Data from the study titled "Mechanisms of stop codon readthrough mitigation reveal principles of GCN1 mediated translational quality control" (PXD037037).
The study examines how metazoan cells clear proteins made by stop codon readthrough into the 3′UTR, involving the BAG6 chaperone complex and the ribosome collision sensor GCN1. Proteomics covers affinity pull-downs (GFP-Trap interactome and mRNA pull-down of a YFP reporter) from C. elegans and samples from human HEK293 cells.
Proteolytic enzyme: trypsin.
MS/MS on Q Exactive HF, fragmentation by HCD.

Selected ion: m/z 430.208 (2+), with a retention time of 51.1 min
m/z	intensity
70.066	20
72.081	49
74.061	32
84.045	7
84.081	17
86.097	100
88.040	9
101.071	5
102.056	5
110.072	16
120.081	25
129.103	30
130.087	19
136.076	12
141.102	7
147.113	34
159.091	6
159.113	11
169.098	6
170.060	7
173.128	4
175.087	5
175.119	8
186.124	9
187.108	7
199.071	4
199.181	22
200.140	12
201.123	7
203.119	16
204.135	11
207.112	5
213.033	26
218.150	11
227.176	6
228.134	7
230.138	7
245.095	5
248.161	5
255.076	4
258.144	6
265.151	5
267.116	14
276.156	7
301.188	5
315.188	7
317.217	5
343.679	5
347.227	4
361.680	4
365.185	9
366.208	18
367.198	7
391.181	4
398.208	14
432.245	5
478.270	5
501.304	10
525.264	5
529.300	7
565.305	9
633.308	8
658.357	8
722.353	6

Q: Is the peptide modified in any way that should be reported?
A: Reportable modification: yes; oxidation on M1 and oxidation on M5.

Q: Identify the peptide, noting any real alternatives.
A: M(ox)FSLM(ox)AK
Posterior probability: 99%
Competing matches: none

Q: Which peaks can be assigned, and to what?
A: immonium K-NH3 (84.081) | immonium L/I (86.097) | immonium F (120.081) | y1-H2O (129.103) | y1-NH3 (130.087) | y1 (147.113) | y2-H2O (200.140) | y2-NH3 (201.123) | y2 (218.150) | a2 (267.116) | y3-CH4SO (301.188) | y3 (365.185) | prec-CH4SO++ (398.208) | y4 (478.270) | y5-CH4SO (501.304) | y5 (565.305)

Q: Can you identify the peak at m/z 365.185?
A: m/z 365.185 is identified as y3, representing the last 3 residues (MAK), charge 1+.

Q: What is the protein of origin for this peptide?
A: Vitellogenin-6 (vit-6, P18948, Caenorhabditis elegans), residues 353 to 359.

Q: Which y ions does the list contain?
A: y1, y2, y3, y4 and y5.